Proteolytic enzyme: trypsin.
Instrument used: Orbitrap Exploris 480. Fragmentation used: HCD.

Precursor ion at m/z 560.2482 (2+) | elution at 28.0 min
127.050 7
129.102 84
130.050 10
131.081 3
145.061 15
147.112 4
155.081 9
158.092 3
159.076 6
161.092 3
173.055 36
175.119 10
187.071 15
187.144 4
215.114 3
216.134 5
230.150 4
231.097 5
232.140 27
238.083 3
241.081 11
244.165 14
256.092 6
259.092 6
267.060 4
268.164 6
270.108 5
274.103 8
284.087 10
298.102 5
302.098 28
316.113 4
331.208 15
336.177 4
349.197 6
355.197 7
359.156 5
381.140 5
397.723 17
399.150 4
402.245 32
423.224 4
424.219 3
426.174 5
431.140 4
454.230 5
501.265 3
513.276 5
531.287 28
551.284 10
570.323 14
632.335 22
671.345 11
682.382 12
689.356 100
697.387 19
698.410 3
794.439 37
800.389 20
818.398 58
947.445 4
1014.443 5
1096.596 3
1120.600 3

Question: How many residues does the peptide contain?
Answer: It has 11 residues.

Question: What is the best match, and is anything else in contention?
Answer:
1) DGEEGTEAVGR (0.99)

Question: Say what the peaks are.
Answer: 131.08 int. GT-CO, 145.06 a2, 158.09 y1-NH3, 159.08 int. GT, 173.06 b2, 175.12 y1, 187.07 int. GE, 215.11 y2-NH3, 231.10 int. TE, 232.14 y2, 241.08 int. EE-H2O, 259.09 int. EE, 274.10 a3, 284.09 b3-H2O, 298.10 int. GEE-H2O, 302.10 b3, 316.11 int. GEE, 331.21 y3, 336.18 y7-H2O++, 359.16 int. GTEA, 402.25 y4, 431.14 b4, 513.28 y5-H2O, 531.29 y5, 632.34 y6, 671.35 y7-H2O, 689.36 y7, 800.39 y8-H2O, 818.40 y8, 947.45 y9
Likely also present: STKPGLSSKPPVEQPK, charge 3, m/z 560.65; its peaks: 147.11 y1, 244.17 y2, 501.27 y4, 697.39 y6, 794.44 y7, 1096.60 y10